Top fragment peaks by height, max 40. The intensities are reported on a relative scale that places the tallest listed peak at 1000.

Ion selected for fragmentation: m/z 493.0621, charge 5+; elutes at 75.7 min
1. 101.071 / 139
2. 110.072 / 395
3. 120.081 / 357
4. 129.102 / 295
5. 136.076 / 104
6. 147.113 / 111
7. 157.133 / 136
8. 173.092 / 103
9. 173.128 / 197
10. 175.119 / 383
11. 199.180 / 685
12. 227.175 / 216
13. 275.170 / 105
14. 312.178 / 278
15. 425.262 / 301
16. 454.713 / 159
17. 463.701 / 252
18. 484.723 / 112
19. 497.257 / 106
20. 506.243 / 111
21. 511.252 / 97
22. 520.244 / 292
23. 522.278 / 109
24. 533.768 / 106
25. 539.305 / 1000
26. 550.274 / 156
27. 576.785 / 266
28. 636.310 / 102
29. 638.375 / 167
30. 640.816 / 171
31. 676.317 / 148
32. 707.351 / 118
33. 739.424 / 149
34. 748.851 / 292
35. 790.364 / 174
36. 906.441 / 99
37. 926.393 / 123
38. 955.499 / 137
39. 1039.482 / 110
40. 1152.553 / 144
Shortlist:
#1 ILATEDRSEHLIQTDTVNLHR | 90%
Elemental formula: C104H173N33O36; Backbone bonds with an ion: 9 of 20; Species: Mus musculus; Precursor neutral mass: 2460.274 Da; Order taken from the database: A3-H10, L11-Q13, T14-D15
Explained peaks: 101.071 = immonium Q, 110.072 = immonium H, 173.092 = int(AT), 175.119 = y1, 199.180 = a2, 227.175 = b2, 312.178 = y2, 425.262 = y3, 522.278 = y4-NH3, 533.768 = y9-NH3++, 539.305 = y4, 576.785 = b10++, 638.375 = y5, 739.424 = y6, 955.499 = y8, 1152.553 = b10

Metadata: The sample under study is from Mus musculus. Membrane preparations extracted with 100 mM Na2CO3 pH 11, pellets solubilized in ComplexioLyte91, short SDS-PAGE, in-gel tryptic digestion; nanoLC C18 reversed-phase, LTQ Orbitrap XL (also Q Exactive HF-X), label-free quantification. Sample details: genotype: wild type; material: lung; extract: integral membrane fraction (carbonate-extracted); time: adult. Protease for the digest: trypsin.